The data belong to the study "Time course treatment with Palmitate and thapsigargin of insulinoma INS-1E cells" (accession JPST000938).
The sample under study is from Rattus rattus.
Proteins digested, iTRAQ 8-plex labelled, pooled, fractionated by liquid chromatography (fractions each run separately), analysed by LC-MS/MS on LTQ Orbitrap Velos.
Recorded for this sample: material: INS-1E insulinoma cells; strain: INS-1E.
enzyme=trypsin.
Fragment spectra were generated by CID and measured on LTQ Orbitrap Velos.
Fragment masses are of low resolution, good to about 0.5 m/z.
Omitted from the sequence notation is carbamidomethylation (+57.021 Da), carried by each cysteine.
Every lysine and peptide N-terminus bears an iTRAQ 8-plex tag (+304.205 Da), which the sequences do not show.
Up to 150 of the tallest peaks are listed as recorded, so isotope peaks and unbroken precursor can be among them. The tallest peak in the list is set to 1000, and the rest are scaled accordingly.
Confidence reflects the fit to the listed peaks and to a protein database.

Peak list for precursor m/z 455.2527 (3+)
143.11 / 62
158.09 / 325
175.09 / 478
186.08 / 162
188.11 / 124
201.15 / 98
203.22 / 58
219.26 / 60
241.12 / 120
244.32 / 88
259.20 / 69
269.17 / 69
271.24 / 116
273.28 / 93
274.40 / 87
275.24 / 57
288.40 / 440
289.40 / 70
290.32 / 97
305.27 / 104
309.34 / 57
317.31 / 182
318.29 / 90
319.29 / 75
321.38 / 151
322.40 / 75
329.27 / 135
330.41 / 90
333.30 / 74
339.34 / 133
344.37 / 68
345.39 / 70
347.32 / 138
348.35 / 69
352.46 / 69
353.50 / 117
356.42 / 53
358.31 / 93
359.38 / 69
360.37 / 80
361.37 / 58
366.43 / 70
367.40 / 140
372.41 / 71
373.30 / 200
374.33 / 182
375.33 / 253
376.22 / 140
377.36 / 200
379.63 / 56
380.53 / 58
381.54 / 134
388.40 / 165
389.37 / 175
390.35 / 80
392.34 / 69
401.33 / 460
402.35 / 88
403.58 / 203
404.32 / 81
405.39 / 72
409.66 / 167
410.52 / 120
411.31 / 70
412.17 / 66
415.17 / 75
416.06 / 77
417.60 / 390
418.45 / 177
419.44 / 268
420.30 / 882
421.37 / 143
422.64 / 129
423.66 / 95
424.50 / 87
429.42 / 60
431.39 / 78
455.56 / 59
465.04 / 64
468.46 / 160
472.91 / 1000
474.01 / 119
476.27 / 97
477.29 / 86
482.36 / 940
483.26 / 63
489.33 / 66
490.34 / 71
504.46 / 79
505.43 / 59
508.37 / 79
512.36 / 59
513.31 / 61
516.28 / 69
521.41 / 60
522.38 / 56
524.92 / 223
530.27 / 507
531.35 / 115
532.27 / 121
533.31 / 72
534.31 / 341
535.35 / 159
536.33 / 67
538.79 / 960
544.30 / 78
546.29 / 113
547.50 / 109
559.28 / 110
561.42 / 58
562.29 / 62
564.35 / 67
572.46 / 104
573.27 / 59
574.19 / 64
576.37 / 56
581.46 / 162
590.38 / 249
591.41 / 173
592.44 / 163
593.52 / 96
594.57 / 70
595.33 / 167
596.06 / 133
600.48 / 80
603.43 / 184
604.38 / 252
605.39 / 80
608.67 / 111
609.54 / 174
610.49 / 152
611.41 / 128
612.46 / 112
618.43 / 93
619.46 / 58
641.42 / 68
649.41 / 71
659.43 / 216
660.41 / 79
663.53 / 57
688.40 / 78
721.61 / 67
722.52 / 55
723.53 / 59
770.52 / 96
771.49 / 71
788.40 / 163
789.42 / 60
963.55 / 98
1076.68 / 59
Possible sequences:
* DREEELLR 99%
Elemental formula: C50[13C]7H98N17[15N]O20; Monoisotopic mass: 1362.7410 Da; Cleavages seen: 7 of 7; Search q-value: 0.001; Observed mass: 1362.736 Da; Order taken from the database: none
Fragment annotation:
158.09 → y1-NH3
175.09 → y1
271.24 → y2-NH3
288.40 → y2
401.33 → y3
402.35 → y3 13C
417.60 → b4 2+
420.30 → b1
421.37 → b1 13C
472.91 → y7 2+
482.36 → b5 2+
530.27 → y4
531.35 → y4 13C
538.79 → b6 2+
576.37 → b2
595.33 → b7 2+
659.43 → y5
660.41 → y5 13C
688.40 → b3-NH3
788.40 → y6
789.42 → y6 13C
963.55 → b5
1076.68 → b6